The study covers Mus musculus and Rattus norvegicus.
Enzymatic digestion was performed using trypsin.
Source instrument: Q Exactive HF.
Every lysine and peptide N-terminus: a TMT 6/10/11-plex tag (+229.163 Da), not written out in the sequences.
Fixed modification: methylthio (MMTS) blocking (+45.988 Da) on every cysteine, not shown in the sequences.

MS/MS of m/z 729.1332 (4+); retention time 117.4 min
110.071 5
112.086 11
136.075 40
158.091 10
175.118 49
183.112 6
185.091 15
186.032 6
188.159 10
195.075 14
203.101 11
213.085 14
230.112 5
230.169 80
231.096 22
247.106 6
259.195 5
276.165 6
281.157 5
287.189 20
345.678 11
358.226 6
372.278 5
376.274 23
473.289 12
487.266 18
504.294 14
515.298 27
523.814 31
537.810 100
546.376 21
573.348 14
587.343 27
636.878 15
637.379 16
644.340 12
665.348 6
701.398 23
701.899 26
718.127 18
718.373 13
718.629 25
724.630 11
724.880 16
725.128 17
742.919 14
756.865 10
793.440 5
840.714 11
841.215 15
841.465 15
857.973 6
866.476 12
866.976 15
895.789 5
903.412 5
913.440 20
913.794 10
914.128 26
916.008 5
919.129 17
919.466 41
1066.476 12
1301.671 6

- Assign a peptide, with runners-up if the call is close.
  GAEKTEVVETTQVYTEEETRR
Posterior probability: 0.99
Alternatives: none

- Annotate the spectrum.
  112.086 R-NH3 immonium, 136.075 Y immonium, 158.091 y1-NH3, 175.118 y1, 185.091 int TT-H2O, 203.101 int TT, 213.085 int TE-H2O, 230.112 int TQ, 230.169 tag ion, 231.096 int TE, 259.195 a1, 281.157 y4^2, 287.189 b1, 345.678 y5^2, 358.226 b2, 473.289 b5^2, 487.266 b3, 537.810 b6^2, 587.343 b7^2, 636.878 b8^2, 637.379 b8^2 13C, 701.398 b9^2, 701.899 b9^2 13C, 724.630 precursor-H2O^4, 724.880 precursor-NH3^4, 725.128 precursor-NH3^4 13C, 742.919 b10-H2O^2, 756.865 y12^2, 793.440 b11-H2O^2, 866.476 b12^2, 866.976 b12^2 13C, 903.412 y7-NH3, 913.794 b20^3, 914.128 b20^3 13C, 916.008 b13^2, 1066.476 y8-NH3

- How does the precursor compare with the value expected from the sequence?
  The theoretical value, m/z 729.1356, yields a relative error of -3.3 ppm.

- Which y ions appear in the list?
  y1, y4, y5 and y12.

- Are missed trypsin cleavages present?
  Yes, 2; the enzyme did not cut after K4 and R20.